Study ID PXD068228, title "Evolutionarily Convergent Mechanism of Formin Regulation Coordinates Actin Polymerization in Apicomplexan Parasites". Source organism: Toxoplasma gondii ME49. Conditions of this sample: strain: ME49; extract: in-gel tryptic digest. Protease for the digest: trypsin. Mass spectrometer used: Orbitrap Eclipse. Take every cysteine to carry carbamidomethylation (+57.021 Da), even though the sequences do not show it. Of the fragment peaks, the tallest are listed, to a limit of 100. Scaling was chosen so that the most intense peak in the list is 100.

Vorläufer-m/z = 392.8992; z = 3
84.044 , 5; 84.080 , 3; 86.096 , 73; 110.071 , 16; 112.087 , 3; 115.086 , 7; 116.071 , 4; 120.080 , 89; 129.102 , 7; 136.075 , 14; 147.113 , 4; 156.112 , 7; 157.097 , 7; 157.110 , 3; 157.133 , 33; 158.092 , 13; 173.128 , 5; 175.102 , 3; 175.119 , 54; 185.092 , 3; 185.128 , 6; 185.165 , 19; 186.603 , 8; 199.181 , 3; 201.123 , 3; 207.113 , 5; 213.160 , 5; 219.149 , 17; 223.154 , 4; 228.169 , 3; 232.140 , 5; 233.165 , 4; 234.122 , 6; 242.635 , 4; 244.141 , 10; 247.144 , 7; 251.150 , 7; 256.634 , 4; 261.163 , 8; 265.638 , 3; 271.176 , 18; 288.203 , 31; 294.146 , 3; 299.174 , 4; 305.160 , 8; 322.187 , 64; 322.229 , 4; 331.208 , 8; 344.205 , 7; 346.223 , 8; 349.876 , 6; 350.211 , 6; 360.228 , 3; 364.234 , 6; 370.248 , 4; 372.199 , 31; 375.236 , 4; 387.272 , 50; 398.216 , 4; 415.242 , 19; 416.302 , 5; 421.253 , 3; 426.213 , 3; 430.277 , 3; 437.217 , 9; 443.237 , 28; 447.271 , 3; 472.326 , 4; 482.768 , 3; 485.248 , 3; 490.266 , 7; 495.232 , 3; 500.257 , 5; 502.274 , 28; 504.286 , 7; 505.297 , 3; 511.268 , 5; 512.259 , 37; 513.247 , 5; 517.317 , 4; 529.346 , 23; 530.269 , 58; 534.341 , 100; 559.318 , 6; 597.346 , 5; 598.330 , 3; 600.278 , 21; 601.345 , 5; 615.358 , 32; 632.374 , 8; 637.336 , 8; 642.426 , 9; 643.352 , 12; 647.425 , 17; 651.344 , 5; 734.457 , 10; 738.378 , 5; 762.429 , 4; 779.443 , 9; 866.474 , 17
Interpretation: RSQASIFVLR (prob. 0.99)
Modified residues: none; Molecular formula: C52H89N17O14; Theoretical neutral mass: 1175.6775 Da; Backbone bonds with an ion: 8 of 9; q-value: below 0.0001; Taxon: Toxoplasma gondii; Measured neutral mass: 1175.676 Da
What each peak is:
84.044,immonium Q-NH3
86.096,immonium L/I
112.087,immonium R-NH3
120.080,immonium F
157.110,y1-H2O
158.092,y1-NH3
173.128,int. SI-CO
175.119,y1
185.165,int. VL-CO
186.603,b3(2+)
201.123,int. SI
213.160,int. VL
219.149,int. FV-CO
244.141,b2
247.144,int. FV
256.634,b5-H2O(2+)
265.638,b5(2+)
271.176,y2-NH3
288.203,y2
344.205,a3
360.228,int. IFV
370.248,y3-NH3
372.199,b3
387.272,y3
415.242,a4
426.213,b4-NH3
443.237,b4
502.274,a5
512.259,b5-H2O
513.247,b5-NH3
517.317,y4-NH3
530.269,b5
534.341,y4
615.358,a6
643.352,b6
647.425,y5
734.457,y6